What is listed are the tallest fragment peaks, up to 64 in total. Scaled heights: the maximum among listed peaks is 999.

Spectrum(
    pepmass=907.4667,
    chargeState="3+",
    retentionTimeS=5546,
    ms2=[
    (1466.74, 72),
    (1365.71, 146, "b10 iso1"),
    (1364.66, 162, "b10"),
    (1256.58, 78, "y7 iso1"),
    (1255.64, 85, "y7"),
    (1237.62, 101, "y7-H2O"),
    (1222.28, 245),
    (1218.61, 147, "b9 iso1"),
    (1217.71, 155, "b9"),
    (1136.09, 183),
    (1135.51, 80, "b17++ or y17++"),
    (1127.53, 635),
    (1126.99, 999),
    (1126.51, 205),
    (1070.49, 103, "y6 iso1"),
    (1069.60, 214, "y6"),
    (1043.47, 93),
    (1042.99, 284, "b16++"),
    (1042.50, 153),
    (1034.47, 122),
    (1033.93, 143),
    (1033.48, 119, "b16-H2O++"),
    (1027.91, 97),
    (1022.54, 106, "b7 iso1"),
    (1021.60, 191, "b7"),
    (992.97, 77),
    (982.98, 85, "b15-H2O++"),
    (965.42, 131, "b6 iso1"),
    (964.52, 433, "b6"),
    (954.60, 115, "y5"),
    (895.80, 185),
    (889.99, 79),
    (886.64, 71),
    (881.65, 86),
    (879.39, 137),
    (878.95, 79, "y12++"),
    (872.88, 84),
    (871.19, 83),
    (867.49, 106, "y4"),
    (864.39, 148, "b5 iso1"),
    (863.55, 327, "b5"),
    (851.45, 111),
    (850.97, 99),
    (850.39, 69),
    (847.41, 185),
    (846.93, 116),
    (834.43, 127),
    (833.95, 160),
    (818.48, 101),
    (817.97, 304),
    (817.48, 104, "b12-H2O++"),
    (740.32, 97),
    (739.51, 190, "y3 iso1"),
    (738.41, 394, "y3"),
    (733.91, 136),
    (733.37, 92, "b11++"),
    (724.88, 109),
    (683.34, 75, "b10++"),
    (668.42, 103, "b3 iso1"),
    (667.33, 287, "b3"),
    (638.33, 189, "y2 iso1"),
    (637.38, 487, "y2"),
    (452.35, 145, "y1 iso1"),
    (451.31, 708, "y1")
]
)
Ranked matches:
  (+304.21)-M(+15.99)TNPVTGPVFTWDSETWK(+304.21) (99%)
Molecular formula: C112[13C]14H188N24[15N]4O36S; Calculated mass: 2719.3813 Da; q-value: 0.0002; Organism: Streptomyces formicae; Order not shown by the fragments: M1-N3, P4-V5, P8-V9

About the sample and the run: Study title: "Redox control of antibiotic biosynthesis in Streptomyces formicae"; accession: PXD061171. Species: Streptomyces formicae. Sample details: material: whole-cell biomass; medium: SFM agar; time: 5 days growth. Proteolysis was carried out with trypsin. Peptides were fragmented with CID and the spectra were recorded on Orbitrap Eclipse. The fragment scans are low resolution (about ±0.5 m/z).